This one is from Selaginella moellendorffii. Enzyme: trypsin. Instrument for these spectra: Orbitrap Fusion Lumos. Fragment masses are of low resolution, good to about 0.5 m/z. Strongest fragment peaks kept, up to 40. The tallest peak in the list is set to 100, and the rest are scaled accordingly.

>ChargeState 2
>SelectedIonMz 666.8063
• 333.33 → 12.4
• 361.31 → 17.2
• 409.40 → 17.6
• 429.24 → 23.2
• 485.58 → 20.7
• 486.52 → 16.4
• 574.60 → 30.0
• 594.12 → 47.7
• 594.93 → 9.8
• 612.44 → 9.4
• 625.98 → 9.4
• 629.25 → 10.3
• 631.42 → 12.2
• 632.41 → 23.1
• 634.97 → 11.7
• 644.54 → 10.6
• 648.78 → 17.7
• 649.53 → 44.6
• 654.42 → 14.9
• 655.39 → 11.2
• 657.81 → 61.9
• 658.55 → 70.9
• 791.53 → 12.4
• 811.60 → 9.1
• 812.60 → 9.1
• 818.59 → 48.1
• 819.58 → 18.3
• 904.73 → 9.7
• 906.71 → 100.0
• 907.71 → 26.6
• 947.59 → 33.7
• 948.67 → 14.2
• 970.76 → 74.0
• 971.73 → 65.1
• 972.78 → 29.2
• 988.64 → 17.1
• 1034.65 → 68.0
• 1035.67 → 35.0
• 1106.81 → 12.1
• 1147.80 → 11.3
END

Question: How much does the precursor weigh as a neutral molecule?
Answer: Subtract 1.00728 from the m/z and multiply the result by 2: 1331.598 Da.

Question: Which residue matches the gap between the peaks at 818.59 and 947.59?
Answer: For a gap of 129.00, the match is glutamate (E), with residue mass 129.04.

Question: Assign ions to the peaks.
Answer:
* 632.41 = y4
* 818.59 = y5
* 947.59 = y6
* 1034.65 = y7
* 1147.80 = y8
* 574.60 = y8^2
* 631.42 = y9^2
* 657.81 = p-H2O^2
* 819.58 = y5 isotope
* 948.67 = y6 isotope
* 1035.67 = y7 isotope

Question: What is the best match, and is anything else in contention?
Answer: ANLSEWM(+15.99)YFR [very strong]

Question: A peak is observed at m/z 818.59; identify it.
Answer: m/z 818.59 corresponds to y5, i.e. the last 5 residues (WMYFR), charge 1+.

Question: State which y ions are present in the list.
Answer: y4, y5, y6, y7, y8 and y9.

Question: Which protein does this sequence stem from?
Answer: Amidase domain-containing protein (SELMODRAFT_234908, D8SRE6), residues 139 to 148; the same sequence is also encoded elsewhere (other genes: 1).

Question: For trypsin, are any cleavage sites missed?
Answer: No missed sites.